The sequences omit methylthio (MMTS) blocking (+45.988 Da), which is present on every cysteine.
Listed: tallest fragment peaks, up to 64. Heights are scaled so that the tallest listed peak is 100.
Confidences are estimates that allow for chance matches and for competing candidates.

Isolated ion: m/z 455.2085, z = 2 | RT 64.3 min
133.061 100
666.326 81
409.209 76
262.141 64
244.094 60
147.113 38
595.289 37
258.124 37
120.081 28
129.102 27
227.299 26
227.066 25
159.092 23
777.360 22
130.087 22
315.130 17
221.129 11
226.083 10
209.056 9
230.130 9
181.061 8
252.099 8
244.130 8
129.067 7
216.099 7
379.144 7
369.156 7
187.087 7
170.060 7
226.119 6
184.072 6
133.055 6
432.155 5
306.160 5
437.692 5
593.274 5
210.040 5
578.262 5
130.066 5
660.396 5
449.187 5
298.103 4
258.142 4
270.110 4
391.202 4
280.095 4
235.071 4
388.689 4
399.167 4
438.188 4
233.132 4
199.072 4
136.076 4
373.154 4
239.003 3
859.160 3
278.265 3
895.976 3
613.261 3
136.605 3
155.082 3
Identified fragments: [(147.113, "y(1) +K"), (262.141, "y(2) +D"), (409.209, "y(3) +F"), (595.289, "y(4) +W"), (666.326, "y(5) +A"), (244.094, "b(2) +DQ"), (315.130, "b(3) +A"), (129.102, "y(1)-H2O"), (130.087, "y(1)-NH3"), (244.130, "y(2)-H2O"), (391.202, "y(3)-H2O"), (578.262, "y(4)-NH3"), (777.360, "y(6)-NH3"), (388.689, "y(6)-H2O²⁺"), (226.083, "b(2)-H2O"), (227.066, "b(2)-NH3"), (298.103, "b(3)-NH3"), (216.099, "a(2)"), (230.130, "int AW-CO"), (258.124, "int AW"), (449.187, "int WFD"), (120.081, "immonium F"), (159.092, "immonium W")]
Ranking:
1) DQAWFDK, 0.99
Elemental formula: C42H56N10O13
Precursor mass error: -0.4 ppm
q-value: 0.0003
Residues the ladder does not order: D1-Q2

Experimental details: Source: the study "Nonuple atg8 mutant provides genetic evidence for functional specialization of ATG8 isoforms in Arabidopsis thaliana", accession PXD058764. The sample was sourced from Arabidopsis thaliana. The sample: strain: Col-0; material: seedlings, 7-day-old; extract: streptavidin pull-down of biotinylated proteins, on-bead trypsin digest. The protease here was trypsin. The measurements used Orbitrap Exploris 480 as the mass spectrometer and HCD for fragmentation.